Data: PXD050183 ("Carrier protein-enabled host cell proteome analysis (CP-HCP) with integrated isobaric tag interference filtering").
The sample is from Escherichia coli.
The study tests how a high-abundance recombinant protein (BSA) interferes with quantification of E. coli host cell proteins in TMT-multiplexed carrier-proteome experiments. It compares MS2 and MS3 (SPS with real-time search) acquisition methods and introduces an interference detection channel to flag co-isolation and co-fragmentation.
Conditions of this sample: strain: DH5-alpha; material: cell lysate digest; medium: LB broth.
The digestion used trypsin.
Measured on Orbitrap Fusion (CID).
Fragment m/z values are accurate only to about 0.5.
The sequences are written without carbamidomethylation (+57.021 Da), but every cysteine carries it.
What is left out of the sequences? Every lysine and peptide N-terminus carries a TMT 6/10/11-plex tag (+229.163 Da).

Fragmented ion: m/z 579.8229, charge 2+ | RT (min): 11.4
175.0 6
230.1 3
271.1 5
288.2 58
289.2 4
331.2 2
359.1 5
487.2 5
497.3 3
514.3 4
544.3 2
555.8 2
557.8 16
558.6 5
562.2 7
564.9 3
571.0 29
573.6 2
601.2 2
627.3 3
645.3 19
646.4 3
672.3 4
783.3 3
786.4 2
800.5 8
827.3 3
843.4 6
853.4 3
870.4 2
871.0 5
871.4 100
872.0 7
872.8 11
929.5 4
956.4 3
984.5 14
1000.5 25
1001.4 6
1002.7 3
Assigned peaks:
- 175.0: y1
- 288.2: y2
- 514.3: y4
- 672.3: y6
- 800.5: y7
- 359.1: b1
- 487.2: b2
- 544.3: b3
- 645.3: b4
- 871.4: b6
- 984.5: b7
- 271.1: y2-NH3
- 497.3: y4-NH3
- 783.3: y7-NH3
- 627.3: b4-H2O
- 853.4: b6-H2O
- 331.2: a1
- 571.0: prec-H2O 2+
- 646.4: b4 isotope
Potential peptides:
1) EQGTPEIR	0.99
Mods: only the fixed ones; Formula: C46[13C]4H84N13[15N]O17; Calculated monoisotopic mass: 1157.6243 Da; Cleavages seen: 6 of 7; Source protein: Deoxyribose-phosphate aldolase (deoC, Q8XB36); Protein positions: 62-69; Organism: Escherichia coli; Order not shown by the fragments: P5-E6